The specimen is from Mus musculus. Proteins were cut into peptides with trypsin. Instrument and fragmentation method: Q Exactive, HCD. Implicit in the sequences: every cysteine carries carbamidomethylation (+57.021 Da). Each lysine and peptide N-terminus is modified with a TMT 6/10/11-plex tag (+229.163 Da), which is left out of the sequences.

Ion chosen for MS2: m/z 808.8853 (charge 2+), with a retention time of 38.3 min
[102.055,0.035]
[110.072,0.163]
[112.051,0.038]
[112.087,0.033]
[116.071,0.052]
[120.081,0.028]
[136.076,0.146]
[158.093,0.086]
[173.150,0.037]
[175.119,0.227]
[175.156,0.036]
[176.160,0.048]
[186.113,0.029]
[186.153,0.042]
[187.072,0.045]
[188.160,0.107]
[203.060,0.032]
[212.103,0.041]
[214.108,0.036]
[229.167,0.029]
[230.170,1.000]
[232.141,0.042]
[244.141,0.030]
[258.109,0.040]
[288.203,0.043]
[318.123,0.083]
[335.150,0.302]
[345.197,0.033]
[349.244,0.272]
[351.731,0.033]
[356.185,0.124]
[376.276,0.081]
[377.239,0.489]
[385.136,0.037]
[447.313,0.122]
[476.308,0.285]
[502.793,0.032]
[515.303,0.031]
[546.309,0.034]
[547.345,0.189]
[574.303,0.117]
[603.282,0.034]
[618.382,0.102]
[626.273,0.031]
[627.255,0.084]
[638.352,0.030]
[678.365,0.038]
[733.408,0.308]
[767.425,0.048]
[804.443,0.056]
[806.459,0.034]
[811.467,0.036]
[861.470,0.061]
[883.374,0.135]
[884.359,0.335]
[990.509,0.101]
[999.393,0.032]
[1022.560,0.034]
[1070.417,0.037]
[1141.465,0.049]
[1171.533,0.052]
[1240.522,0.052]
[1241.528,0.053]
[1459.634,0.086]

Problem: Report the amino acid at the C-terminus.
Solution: Arginine (R).

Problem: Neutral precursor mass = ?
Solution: 1615.756 Da, from (m/z − 1.00728) × 2.

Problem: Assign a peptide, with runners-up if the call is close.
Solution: FVAADAGEYQ(+0.98)CR
ID confidence: confident, 98%
Alternative assignments: none in contention

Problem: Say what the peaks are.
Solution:
mz,ion
175.119,y1
335.150,y2
627.255,y4
884.359,y7
999.393,y8
1070.417,y9
1141.465,y10
1240.522,y11
377.239,b1
476.308,b2
547.345,b3
618.382,b4
733.408,b5
804.443,b6
861.470,b7
990.509,b8
158.093,y1-NH3
318.123,y2-NH3
349.244,a1
187.072,int. AD
258.109,int. AAD
102.055,Imm-E
112.087,Imm-R-NH3
120.081,Imm-F
136.076,Imm-Y
230.170,whole tag
1241.528,y11 iso1

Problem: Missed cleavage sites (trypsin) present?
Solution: Zero missed sites.

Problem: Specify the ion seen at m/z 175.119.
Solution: It is y1 at m/z 175.119: the last residue (R), charge 1+.

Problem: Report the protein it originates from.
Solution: Titin (Ttn, A2ASS6), residues 5343 to 5354.

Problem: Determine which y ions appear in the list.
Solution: y1, y2, y4, y7, y8, y9, y10 and y11.